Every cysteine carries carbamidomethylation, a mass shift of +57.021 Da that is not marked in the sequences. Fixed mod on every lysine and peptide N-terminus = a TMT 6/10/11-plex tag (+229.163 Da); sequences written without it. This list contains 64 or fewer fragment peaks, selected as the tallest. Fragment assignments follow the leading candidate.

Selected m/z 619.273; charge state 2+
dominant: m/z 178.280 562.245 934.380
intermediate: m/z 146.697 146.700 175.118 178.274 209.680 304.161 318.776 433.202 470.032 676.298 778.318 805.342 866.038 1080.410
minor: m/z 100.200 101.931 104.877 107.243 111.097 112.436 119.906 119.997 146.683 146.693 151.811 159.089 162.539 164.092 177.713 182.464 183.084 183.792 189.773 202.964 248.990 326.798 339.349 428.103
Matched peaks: 175.12 y1, 304.16 y2, 433.20 y3, 562.25 y4, 778.32 y6, 676.30 b4, 805.34 b5, 934.38 b6
Sequence: DDTDEEER
P(correct): 0.98
Runners-up: none
Chemical formula: C45[13C]4H77N12[15N]O24 | Calculated monoisotopic mass: 1236.5309 Da | Precursor neutral mass: 1236.531 Da | Peptide ends: one end was not made by the enzyme

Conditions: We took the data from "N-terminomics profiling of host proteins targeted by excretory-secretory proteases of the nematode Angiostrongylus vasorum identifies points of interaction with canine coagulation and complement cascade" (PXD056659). Species in the dataset: Canis lupus familiaris and Angiostrongylus vasorum. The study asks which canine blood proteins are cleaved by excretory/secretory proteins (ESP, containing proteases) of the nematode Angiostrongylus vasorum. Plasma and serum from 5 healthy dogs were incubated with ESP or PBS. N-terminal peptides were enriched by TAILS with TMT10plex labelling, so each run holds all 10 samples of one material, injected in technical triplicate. Recorded for this sample: material: plasma (citrate); health: healthy; tmt channels: Angiostrongylus vasorum ESP-treated and PBS control, 5 dogs each; extract: post-polymer N-terminal peptides (TAILS). The proteins were cleaved with trypsin. The instrument was Orbitrap Fusion Lumos, and the fragmentation method was HCD.